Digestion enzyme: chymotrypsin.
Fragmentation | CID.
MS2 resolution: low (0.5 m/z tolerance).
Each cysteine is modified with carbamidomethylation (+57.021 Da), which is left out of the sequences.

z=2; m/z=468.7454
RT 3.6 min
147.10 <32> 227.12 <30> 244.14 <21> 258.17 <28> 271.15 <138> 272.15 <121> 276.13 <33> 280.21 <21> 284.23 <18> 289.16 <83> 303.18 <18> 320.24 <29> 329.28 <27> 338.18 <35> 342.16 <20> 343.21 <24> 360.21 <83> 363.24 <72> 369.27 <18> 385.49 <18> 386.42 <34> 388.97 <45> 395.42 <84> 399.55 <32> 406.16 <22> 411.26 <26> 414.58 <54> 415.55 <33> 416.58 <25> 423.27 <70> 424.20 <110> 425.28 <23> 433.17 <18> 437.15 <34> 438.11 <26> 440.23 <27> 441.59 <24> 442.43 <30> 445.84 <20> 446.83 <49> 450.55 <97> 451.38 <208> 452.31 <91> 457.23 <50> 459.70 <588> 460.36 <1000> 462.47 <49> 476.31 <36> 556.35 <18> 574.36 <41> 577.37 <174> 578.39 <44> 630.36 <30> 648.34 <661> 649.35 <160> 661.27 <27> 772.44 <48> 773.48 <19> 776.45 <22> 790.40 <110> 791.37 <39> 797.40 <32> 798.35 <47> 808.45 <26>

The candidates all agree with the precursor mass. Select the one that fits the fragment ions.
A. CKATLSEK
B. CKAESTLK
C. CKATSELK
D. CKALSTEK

A, which is CKATLSEK. Counting the matched b and y ions gives 14 for A, 9 for B, 10 for C and 12 for D.

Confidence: 99%
Ions assigned: 147.10 is y1, 258.17 is y2-H2O, 271.15 is b2-H2O, 276.13 is y2, 289.16 is b2, 342.16 is b3-H2O, 343.21 is b3-NH3, 360.21 is b3, 363.24 is y3, 459.70 is parent-H2O²⁺, 476.31 is y4, 556.35 is b5-H2O, 574.36 is b5, 577.37 is y5, 578.39 is y5 13C, 630.36 is y6-H2O, 648.34 is y6, 649.35 is y6 13C, 661.27 is b6, 772.44 is b7-H2O, 776.45 is y7, 790.40 is b7, 791.37 is b7 13C